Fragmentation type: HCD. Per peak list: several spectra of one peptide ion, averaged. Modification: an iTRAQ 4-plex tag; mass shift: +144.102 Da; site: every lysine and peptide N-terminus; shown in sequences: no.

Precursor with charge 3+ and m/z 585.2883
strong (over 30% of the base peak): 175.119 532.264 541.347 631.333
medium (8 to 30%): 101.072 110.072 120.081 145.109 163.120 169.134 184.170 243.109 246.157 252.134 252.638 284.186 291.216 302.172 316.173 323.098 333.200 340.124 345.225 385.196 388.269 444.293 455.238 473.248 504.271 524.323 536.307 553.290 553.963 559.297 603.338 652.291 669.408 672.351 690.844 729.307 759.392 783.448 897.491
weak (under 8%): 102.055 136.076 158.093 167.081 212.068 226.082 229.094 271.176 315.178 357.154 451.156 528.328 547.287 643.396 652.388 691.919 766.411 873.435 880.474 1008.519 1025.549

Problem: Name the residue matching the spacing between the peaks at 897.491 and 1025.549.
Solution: The interval measures 128.058 and matches glutamine (Q), residue mass 128.059.

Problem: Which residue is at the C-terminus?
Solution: Arginine [R].

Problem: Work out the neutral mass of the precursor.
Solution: The value is 1752.843 Da, the product of (m/z − 1.00728) and 3.

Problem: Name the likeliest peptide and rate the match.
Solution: GGGS[+79.9663]FVQNNQPVGLR [0.99]

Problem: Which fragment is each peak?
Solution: y1 at 175.12; y3 at 345.23; y4 at 444.29; y5 at 541.35; y5^2+ at 271.18; y6 at 669.41; y7 at 783.45; y8 at 897.49; y9 at 1025.55; b3 at 316.17; b6 at 729.31; y1-NH3 at 158.09; y5-NH3 at 524.32; y9-NH3 at 1008.52; b4-H3PO4 at 385.20; b5-H3PO4 at 532.26; b6-H3PO4 at 631.33; b7-H3PO4 at 759.39; b8-H3PO4 at 873.44; internal NN at 229.09; internal QN at 243.11; internal QNN at 357.15; immonium Q at 101.07; immonium F at 120.08; whole tag at 145.11

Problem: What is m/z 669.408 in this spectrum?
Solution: m/z 669.408 is assigned as y6, that is, the last 6 residues (QPVGLR), charge 1+.

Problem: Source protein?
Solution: Kinesin-1 heavy chain (Kif5b, Q61768), residues 942 to 956.